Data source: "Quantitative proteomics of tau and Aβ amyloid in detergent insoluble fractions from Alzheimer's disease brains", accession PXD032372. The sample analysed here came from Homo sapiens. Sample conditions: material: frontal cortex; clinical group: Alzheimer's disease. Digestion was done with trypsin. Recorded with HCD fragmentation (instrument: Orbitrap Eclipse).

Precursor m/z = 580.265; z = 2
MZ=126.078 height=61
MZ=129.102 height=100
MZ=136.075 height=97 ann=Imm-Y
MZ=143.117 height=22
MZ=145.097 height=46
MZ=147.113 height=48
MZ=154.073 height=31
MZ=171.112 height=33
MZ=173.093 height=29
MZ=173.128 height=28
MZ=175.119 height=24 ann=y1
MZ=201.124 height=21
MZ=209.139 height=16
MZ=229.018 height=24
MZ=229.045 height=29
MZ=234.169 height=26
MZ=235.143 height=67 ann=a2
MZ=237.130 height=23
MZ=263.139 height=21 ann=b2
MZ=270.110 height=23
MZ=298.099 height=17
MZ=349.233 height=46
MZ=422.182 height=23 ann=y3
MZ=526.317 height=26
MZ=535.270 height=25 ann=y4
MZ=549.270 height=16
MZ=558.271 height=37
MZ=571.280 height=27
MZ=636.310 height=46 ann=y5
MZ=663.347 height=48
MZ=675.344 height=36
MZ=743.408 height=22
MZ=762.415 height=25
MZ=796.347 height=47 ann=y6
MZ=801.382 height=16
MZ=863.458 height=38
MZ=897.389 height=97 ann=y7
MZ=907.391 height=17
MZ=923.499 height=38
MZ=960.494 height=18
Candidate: VYTC[Carbamidomethyl]TIC[Carbamidomethyl]SR [very strong]
Modified residues: carbamidomethylation on C4 and carbamidomethylation on C7; Formula: C47H78N14O16S2; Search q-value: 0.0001; From protein: Zinc finger protein 384 (ZNF384, Q8TF68); Residues: 432-440; Taxon: Homo sapiens; Precursor neutral mass: 1158.515 Da; Order not shown by the fragments: V1-Y2, C7-S8